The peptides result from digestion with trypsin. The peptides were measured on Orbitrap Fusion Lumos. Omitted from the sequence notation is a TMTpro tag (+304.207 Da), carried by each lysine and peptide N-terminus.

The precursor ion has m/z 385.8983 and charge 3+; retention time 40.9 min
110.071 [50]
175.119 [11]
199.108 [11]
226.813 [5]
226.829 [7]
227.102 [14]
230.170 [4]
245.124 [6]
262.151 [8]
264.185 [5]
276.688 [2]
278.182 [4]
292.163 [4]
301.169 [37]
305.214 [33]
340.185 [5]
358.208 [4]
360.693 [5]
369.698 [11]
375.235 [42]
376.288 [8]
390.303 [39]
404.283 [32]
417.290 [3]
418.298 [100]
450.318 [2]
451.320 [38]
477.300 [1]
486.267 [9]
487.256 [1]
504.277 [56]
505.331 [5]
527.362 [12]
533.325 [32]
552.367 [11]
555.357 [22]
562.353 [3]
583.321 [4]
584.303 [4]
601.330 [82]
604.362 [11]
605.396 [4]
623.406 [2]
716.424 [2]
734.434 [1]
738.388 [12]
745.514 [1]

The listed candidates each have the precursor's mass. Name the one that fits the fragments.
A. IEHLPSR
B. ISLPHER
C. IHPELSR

Final answer: C, IHPELSR. The matched b and y ions number 5 for A, 5 for B and 11 for C.

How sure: firm, 99%
Annotation:
110.07  immonium H
175.12  y1
199.11  internal PE-CO
227.10  internal PE
245.12  y2-NH3
262.15  y2
278.18  b2++
292.16  y5-H2O++
301.17  y5++
305.21  cleaved tag
340.19  internal PEL
358.21  y3-NH3
360.69  y6-H2O++
369.70  y6++
375.24  y3
390.30  a1
418.30  b1
486.27  y4-H2O
487.26  y4-NH3
504.28  y4
527.36  a2
555.36  b2
583.32  y5-H2O
584.30  y5-NH3
601.33  y5
738.39  y6